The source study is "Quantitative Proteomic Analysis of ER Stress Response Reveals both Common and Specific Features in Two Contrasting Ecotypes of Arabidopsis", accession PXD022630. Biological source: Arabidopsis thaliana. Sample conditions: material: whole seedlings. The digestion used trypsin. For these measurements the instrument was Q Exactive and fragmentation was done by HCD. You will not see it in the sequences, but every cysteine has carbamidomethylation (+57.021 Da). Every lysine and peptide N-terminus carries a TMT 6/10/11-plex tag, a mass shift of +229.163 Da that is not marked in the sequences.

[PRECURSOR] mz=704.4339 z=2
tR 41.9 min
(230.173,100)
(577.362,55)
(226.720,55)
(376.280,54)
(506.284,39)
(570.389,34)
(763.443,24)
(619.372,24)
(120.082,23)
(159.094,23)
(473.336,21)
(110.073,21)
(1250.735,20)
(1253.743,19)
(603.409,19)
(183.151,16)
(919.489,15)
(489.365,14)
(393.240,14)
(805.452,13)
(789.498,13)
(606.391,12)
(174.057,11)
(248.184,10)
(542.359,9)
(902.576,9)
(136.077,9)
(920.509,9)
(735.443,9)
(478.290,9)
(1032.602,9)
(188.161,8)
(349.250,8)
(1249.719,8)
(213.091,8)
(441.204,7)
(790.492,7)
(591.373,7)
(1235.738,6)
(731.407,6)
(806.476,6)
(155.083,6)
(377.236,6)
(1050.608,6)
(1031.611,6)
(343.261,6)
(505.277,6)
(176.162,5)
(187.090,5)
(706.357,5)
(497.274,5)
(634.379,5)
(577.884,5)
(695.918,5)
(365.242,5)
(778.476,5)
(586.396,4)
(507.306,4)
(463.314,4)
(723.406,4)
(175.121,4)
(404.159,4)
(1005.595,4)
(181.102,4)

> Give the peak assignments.
ion	m/z
y1	376.280
y2	489.365
y3	603.409
y4	789.498
y5	902.576
y6	1031.611
b1	377.236
b2	506.284
b3	619.372
b4	805.452
b5	919.489
b6	1032.602
y3-NH3	586.396
y6-H2O²⁺	507.306
a1	349.250
a2	478.290
a3	591.373
p-NH3²⁺	695.918
imm(F)	120.082
imm(W)	159.094
whole tag	230.173
y4 iso1	790.492

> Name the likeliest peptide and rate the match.
FELWNLK
Certainty: firm, 99%
Not ruled out: -

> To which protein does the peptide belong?
V-type proton ATPase subunit a3 (VHA-a3, Q8W4S4), residues 313 to 319; the same sequence is also encoded elsewhere (other genes: 3).

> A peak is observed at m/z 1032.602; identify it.
m/z 1032.602: b6, the first 6 residues (FELWNL), charge 1+.

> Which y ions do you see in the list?
y1, y2, y3, y4, y5 and y6.

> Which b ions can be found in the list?
b1, b2, b3, b4, b5 and b6.